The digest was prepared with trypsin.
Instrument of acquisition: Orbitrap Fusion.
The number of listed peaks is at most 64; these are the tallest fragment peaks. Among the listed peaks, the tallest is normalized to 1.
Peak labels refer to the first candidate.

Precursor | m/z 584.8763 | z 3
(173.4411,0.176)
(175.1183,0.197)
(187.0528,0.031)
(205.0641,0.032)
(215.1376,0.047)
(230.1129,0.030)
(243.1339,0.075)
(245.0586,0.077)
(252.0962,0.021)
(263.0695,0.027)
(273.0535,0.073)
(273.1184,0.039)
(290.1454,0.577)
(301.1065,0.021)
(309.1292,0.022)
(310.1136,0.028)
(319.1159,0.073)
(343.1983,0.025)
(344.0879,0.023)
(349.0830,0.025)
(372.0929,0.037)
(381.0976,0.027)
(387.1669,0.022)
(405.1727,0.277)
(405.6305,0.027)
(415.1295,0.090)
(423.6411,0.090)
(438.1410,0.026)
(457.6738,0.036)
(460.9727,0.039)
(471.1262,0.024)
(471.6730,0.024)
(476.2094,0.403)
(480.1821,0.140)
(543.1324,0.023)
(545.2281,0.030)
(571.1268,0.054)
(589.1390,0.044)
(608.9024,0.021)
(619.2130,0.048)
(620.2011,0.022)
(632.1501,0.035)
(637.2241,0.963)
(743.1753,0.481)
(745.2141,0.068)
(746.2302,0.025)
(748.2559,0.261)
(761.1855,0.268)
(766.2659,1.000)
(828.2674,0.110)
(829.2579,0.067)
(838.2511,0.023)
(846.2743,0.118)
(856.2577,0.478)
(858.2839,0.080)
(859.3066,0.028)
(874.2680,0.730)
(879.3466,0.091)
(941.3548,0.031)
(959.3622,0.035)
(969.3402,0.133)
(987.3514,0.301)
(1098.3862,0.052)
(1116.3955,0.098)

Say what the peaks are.
* 175.1183 = y1 +R
* 290.1454 = y2 +D
* 405.1727 = y3 +D
* 476.2094 = y4 +A
* 637.2241 = y5 +C[+58.0055]
* 319.1159 = y5++
* 766.2659 = y6 +E
* 879.3466 = y7 +L
* 589.1390 = b4
* 761.1855 = b6 +GD
* 381.0976 = b6++
* 874.2680 = b7 +L
* 987.3514 = b8 +L
* 1116.3955 = b9 +E
* 273.1184 = y2-NH3
* 619.2130 = y5-H2O
* 620.2011 = y5-NH3
* 310.1136 = y5-H2O++
* 748.2559 = y6-H2O
* 545.2281 = y9-H2O++
* 273.0535 = b2-H2O
* 571.1268 = b4-H2O
* 743.1753 = b6-H2O
* 372.0929 = b6-H2O++
* 856.2577 = b7-H2O
* 969.3402 = b8-H2O
* 1098.3862 = b9-H2O
* 263.0695 = a2
* 846.2743 = a7
* 959.3622 = a8
* 215.1376 = int. LE-CO
* 243.1339 = int. LE
* 471.1262 = int. C[+58.0055]HGD

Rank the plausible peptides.
* EC[+58.0055]C[+58.0055]HGDLLEC[+58.0055]ADDR, probability 99%

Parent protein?
Albumin (ALB, P02768), residues 268 to 281 (shared; other genes: 1).

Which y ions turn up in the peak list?
y1, y2, y3, y4, y5, y6 and y7.

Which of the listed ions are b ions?
b4, b6, b7, b8 and b9.

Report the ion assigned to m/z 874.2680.
The ion at m/z 874.2680 is b7, corresponding to the first 7 residues (ECCHGDL), charge 1+.